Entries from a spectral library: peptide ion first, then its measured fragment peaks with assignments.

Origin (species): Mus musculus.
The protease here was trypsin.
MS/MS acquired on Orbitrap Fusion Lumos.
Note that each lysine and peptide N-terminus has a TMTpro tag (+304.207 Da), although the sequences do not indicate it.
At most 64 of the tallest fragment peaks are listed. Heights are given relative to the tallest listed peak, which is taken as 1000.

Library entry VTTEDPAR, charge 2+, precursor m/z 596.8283
158.092(17) y1-NH3
169.097(23) PA internal
175.119(198) y1
186.124(12)
229.129(18) y2-NH3
230.170(26)
233.180(11)
283.177(12)
305.214(28) cleaved tag
325.198(36) y3-H2O
326.182(94) y3-NH3
343.209(1000) y3
376.288(37) a1
404.283(113) b1
441.209(14) y4-NH3
458.236(37) y4
505.330(35) b2
606.378(20) b3
707.424(11) a4
735.419(43) b4
789.372(34) y7
850.446(378) b5
963.483(21)
1014.490(14)
1031.510(66)
Chance of being right: 99%

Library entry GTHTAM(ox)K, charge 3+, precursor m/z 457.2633
110.071(740) H immonium
138.055(62)
145.097(129)
154.086(51)
185.071(356)
211.118(61) TH-CO internal
221.103(60) TH-H2O internal
230.170(161)
233.179(66)
239.113(62) TH internal
264.664(52)
267.682(114)
276.216(71)
305.214(237) cleaved tag
320.225(78)
323.224(65)
337.201(76)
348.258(56)
361.172(97)
362.236(211) b1
363.714(201)
377.713(192) b5-H2O^2+
386.716(66) b5^2+
388.288(120)
408.584(72)
413.248(73)
415.228(58)
419.228(60)
419.259(117)
428.236(64)
435.289(179) a2
445.273(106) b2-H2O
446.492(56)
451.261(64) parent-H2O^3+
451.319(654) y1
454.251(58) y5^2+
463.284(848) b2
506.017(52)
506.324(63)
534.357(529) y2-CH4SO
554.321(53)
572.347(1000) a3
572.896(54)
573.325(53)
575.832(76)
580.324(54)
582.331(106) b3-H2O
597.828(63)
598.356(138) y2
600.342(628) b3
605.393(372) y3-CH4SO
635.384(185)
655.384(319)
669.390(112) y3
683.379(543) b4-H2O
701.391(385) b4
706.441(177) y4-CH4SO
735.443(573)
817.280(50)
829.966(55)
985.498(66)
1127.631(89)
1132.652(55)
1287.768(141)
Chance of being right: 99%